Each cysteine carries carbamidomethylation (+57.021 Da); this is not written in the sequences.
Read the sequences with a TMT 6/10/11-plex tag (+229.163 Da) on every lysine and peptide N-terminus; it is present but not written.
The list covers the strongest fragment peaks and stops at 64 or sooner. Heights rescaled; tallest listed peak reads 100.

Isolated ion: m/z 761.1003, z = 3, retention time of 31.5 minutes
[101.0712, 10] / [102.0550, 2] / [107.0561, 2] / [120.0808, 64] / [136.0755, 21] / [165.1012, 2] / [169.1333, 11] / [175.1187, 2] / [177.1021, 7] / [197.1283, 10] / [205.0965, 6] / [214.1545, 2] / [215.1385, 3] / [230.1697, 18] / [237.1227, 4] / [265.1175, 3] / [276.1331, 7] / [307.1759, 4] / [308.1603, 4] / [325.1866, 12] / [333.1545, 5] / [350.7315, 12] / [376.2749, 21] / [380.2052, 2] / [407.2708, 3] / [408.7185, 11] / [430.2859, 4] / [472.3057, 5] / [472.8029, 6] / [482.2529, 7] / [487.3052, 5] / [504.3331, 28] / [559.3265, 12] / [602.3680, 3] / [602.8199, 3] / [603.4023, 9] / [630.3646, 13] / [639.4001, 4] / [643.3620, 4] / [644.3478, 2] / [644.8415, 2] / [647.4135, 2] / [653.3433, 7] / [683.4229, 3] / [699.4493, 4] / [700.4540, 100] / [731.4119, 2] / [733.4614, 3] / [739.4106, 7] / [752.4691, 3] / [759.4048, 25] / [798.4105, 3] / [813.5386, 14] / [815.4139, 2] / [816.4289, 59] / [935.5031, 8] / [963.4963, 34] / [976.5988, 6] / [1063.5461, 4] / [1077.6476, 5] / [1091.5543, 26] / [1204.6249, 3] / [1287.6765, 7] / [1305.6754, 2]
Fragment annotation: 376.27 (y1); 504.33 (y2); 603.40 (y3); 700.45 (y4); 350.73 (y4 2+); 813.54 (y5); 407.27 (y5 2+); 976.60 (y6); 1077.65 (y7); 430.29 (b2); 559.33 (b3); 630.36 (b4); 759.40 (b5); 816.43 (b6); 963.50 (b7); 1091.55 (b8); 1305.68 (b10); 487.31 (y2-NH3); 683.42 (y4-NH3); 798.41 (b6-H2O); 1287.68 (b10-H2O); 602.37 (a4); 731.41 (a5); 935.50 (a7); 169.13 (PV-CO internal); 177.10 (GF-CO internal); 197.13 (PV internal); 205.10 (GF internal); 215.14 (IT internal); 237.12 (TY-CO internal); 265.12 (TY internal); 276.13 (FQ internal); 325.19 (PVQ internal); 333.15 (GFQ internal); 101.07 (immonium Q); 102.06 (immonium E); 120.08 (immonium F); 136.08 (immonium Y); 230.17 (intact tag)
Rank 1: SLEAEGFQITYLPVQK - 0.99
Modifications: only the fixed ones; Bonds covered: 14 of 15; Observed mass: 2280.279 Da; Order not shown by the fragments: S1-L2

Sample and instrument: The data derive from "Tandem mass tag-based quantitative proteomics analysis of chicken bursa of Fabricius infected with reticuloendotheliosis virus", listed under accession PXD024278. organism=Gallus gallus. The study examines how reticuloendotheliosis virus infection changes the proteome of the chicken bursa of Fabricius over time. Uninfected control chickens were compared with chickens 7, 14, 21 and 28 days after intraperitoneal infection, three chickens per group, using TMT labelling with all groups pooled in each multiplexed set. The protease used was trypsin. Fragmentation: HCD; instrument: Q Exactive Plus.